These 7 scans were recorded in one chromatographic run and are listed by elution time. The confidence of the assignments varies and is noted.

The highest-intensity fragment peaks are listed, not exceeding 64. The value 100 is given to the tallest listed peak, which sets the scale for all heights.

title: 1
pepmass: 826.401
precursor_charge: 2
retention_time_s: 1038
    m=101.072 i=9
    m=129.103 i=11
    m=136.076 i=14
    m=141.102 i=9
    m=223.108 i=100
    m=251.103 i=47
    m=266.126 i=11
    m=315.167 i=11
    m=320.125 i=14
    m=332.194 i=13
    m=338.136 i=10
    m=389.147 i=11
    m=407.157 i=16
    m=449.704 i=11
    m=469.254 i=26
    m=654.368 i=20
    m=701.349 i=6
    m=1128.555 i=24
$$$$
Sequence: SYSSVSC(cam)QVK(cam)HQGK, probability 0.35
Labelled peaks:
  332.194 y3
  469.254 y4
  654.368 y5
  1128.555 y9
  701.349 y12(2+)
  251.103 b2
  338.136 b3
  129.103 y1-H2O
  315.167 y3-NH3
  320.125 b3-H2O
  407.157 b4-H2O
  223.108 a2
  266.126 int HQ
  101.072 immonium Q
  136.076 immonium Y

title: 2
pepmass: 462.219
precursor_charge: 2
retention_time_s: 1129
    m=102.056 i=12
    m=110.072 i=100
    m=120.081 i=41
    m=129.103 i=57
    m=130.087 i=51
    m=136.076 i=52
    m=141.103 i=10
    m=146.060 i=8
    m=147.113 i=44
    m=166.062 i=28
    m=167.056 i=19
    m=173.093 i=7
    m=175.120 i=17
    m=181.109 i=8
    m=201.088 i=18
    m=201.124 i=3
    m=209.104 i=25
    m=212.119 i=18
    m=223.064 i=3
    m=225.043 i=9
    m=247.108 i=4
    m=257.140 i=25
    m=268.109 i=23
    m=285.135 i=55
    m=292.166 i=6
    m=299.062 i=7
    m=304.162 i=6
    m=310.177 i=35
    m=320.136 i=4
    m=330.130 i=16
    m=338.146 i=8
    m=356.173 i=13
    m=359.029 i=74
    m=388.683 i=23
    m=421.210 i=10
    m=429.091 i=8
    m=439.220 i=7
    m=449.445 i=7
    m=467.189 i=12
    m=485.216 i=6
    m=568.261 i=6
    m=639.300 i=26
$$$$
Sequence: FHAEEYK, probability 0.99
Calculated mass: 922.4185 Da; Explained intensity: 73%
Labelled peaks:
  147.113 y1
  310.177 y2
  439.220 y3
  568.261 y4
  639.300 y5
  388.683 y6(2+)
  285.135 b2
  356.173 b3
  485.216 b4
  129.103 y1-H2O
  130.087 y1-NH3
  292.166 y2-H2O
  421.210 y3-H2O
  257.140 a2
  173.093 int AE-CO
  181.109 int HA-CO
  201.088 int AE
  209.104 int HA
  320.136 int HAE-H2O
  330.130 int AEE
  338.146 int HAE
  467.189 int HAEE
  102.056 immonium E
  110.072 immonium H
  120.081 immonium F
  136.076 immonium Y

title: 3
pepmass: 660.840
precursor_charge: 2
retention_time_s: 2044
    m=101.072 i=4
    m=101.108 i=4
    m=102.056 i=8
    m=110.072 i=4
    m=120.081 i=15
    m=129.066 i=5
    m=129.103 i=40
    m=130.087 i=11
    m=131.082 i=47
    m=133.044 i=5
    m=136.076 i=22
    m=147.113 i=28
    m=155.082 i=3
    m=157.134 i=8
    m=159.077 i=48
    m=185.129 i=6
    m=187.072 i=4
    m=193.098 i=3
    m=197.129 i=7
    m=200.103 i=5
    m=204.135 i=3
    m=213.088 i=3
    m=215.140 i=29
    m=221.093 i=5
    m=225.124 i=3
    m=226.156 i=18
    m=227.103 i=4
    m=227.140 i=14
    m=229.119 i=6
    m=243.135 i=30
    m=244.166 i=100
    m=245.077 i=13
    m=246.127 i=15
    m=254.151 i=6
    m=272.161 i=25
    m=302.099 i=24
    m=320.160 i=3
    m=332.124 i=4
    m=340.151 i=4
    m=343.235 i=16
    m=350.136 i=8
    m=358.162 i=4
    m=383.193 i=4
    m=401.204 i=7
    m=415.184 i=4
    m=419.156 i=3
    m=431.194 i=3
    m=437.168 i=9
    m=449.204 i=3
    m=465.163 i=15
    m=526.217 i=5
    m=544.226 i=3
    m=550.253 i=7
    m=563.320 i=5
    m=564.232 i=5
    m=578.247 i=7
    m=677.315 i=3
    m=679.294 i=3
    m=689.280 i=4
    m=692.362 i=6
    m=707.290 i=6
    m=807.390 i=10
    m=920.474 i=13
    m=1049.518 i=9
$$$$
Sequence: SALELDEGYVPK, probability 0.99
Calculated mass: 1319.6609 Da; Explained intensity: 83%
Labelled peaks:
  147.113 y1
  244.166 y2
  343.235 y3
  563.320 y5
  692.362 y6
  807.390 y7
  920.474 y8
  1049.518 y9
  159.077 b2
  272.161 b3
  401.204 b4
  129.103 y1-H2O
  130.087 y1-NH3
  226.156 y2-H2O
  227.140 y2-NH3
  254.151 b3-H2O
  383.193 b4-H2O
  131.082 a2
  157.134 int AL-CO
  185.129 int AL
  187.072 int EG
  193.098 int GY-CO
  197.129 int VP
  215.140 int LE-CO
  221.093 int GY
  225.124 int LE-H2O
  229.119 int LD
  243.135 int LE
  245.077 int DE
  302.099 int DEG
  320.160 int GYV
  332.124 int EGY-H2O
  340.151 int ELD-H2O
  350.136 int EGY
  358.162 int ELD
  415.184 int LDEG
  449.204 int EGYV
  465.163 int DEGY
  101.108 immonium K
  102.056 immonium E
  136.076 immonium Y

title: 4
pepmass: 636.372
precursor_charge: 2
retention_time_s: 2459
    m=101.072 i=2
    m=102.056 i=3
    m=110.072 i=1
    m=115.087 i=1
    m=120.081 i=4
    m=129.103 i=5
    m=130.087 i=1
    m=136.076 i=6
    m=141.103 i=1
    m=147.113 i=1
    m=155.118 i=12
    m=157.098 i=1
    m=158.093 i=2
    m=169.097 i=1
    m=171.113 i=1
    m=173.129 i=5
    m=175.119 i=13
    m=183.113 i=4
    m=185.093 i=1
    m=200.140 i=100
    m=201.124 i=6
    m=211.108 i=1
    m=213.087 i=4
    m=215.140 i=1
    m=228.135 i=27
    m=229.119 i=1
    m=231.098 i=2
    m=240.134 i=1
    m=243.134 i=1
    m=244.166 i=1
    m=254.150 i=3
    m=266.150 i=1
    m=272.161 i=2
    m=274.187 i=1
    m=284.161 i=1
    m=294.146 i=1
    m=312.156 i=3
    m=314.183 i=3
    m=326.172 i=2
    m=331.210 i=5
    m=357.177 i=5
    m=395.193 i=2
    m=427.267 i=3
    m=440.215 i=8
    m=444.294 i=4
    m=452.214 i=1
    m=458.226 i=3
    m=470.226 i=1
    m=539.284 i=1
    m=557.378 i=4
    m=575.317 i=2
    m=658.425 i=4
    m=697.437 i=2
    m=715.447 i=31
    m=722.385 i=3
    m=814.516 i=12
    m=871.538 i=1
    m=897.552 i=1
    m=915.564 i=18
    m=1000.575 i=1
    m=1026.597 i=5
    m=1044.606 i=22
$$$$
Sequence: (cam)-VAESLQLVTVR, probability 0.85
Calculated mass: 1270.7245 Da; Explained intensity: 70%
Labelled peaks:
  175.119 y1
  274.187 y2
  715.447 y6
  915.564 y8
  1044.606 y9
  157.098 b1
  228.135 b2
  357.177 b3
  158.093 y1-NH3
  697.437 y6-H2O
  897.552 y8-H2O
  1026.597 y9-H2O
  539.284 b5-H2O
  129.103 a1
  200.140 a2
  173.129 int SL-CO
  183.113 int SL-H2O
  201.124 int SL
  458.226 int ESLQ
  101.072 immonium Q
  102.056 immonium E

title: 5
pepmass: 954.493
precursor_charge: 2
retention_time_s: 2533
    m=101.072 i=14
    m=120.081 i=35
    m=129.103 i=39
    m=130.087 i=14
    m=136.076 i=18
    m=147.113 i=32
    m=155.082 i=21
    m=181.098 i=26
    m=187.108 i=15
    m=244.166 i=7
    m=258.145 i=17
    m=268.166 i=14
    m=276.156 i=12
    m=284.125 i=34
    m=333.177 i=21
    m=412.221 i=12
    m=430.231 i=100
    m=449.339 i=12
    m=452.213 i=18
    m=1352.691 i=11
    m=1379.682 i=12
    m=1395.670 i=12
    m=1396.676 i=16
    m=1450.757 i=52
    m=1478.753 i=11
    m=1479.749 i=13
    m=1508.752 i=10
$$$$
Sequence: VSVNLEESPAFLAVPGEK with a sodium ion in place of a proton (+21.982 Da); the site is not settled, probability 0.40
Labelled peaks:
  147.113 y1
  276.156 y2
  333.177 y3
  430.231 y4
  1395.670 y13
  1508.752 y14
  187.108 b2
  1379.682 b13
  1478.753 b14
  129.103 y1-H2O
  130.087 y1-NH3
  258.145 y2-H2O
  412.221 y4-H2O
  268.166 b3-H2O
  1450.757 a14
  155.082 int PG
  284.125 int PGE
  120.081 immonium F
  1396.676 y13 iso1
  1479.749 b14 iso1

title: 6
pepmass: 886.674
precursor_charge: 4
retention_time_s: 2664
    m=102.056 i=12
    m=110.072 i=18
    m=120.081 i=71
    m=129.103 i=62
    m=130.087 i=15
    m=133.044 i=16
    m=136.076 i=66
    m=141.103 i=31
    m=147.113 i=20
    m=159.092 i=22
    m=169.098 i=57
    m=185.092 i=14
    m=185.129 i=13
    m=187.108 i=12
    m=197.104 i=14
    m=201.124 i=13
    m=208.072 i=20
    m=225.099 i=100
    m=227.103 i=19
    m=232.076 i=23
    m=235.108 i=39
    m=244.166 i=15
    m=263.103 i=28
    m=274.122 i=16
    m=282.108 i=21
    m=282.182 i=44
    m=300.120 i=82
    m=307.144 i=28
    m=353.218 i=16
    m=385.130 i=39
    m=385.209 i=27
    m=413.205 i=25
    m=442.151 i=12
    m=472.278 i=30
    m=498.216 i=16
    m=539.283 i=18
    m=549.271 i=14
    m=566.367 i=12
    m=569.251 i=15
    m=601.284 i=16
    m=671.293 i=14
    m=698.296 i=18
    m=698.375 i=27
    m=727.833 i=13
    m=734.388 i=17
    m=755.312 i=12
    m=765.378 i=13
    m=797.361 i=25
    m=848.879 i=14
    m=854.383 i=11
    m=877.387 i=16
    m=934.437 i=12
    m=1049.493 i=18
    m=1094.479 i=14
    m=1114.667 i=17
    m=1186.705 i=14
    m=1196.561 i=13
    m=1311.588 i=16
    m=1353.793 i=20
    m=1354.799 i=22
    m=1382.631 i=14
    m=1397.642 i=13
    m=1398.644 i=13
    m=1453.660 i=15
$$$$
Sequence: SHC(cam)IAEVKEDDLPSDLPALAADFAEDK(cam)EIC(cam)K, probability 0.65
Labelled peaks:
  147.113 y1
  307.144 y2
  549.271 y4
  734.388 y5
  1049.493 y8
  1196.561 y9
  1311.588 y10
  1382.631 y11
  1453.660 y12
  225.099 b2
  385.130 b3
  498.216 b4
  569.251 b5
  698.296 b6
  797.361 b7
  1397.642 b12
  848.879 b15(2+)
  129.103 y1-H2O
  130.087 y1-NH3
  197.104 a2
  282.108 int PSD-H2O
  282.182 int LPA
  300.120 int PSD
  353.218 int PALA
  413.205 int DLPS
  539.283 int PALAAD
  102.056 immonium E
  110.072 immonium H
  120.081 immonium F
  133.044 immonium C(cam)
  1398.644 b12 iso1

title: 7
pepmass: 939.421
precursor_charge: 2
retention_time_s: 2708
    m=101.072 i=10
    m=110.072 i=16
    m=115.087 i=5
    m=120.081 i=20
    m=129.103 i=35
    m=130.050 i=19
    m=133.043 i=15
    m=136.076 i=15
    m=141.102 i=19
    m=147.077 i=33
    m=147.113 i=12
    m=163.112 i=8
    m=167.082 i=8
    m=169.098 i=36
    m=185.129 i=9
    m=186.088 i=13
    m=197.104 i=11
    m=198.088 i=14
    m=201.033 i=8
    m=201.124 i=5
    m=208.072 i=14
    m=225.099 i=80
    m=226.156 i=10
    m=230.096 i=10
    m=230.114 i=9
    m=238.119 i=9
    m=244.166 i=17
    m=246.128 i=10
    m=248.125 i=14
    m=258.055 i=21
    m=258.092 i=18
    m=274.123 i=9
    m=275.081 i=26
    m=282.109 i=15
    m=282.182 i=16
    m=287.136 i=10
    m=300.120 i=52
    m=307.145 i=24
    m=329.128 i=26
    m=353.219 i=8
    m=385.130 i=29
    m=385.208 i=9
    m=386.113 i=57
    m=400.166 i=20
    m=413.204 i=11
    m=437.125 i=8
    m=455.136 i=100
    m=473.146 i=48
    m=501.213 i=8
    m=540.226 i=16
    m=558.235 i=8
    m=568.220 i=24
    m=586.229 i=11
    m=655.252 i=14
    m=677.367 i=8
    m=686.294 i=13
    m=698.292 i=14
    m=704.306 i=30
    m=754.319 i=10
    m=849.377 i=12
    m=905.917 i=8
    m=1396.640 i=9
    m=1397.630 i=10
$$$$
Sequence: C(pyrocam)GGQSISVTSITPC(cam)AAGTQ, probability 0.40
Labelled peaks:
  147.077 y1
  248.125 y2
  704.306 y7
  201.033 b2
  258.055 b3
  386.113 b4
  473.146 b5
  586.229 b6
  130.050 y1-NH3
  230.114 y2-H2O
  287.136 y3-H2O
  686.294 y7-H2O
  455.136 b5-H2O
  568.220 b6-H2O
  655.252 b7-H2O
  754.319 b8-H2O
  558.235 a6
  329.128 int PC(cam)A
  400.166 int PC(cam)AA
  101.072 immonium Q
  133.043 immonium C(cam)

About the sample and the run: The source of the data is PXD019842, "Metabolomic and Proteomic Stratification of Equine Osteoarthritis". Material from Equus caballus was analysed. Synovial fluid from horses with varying osteoarthritis severity was analysed by label-free proteomics, both native and after ProteoMiner depletion. The study aims to find protein markers that stratify osteoarthritis severity. Conditions of this sample: material: synovial fluid; extract: native (no depletion). Protein cleavage by trypsin. The data come from Q Exactive.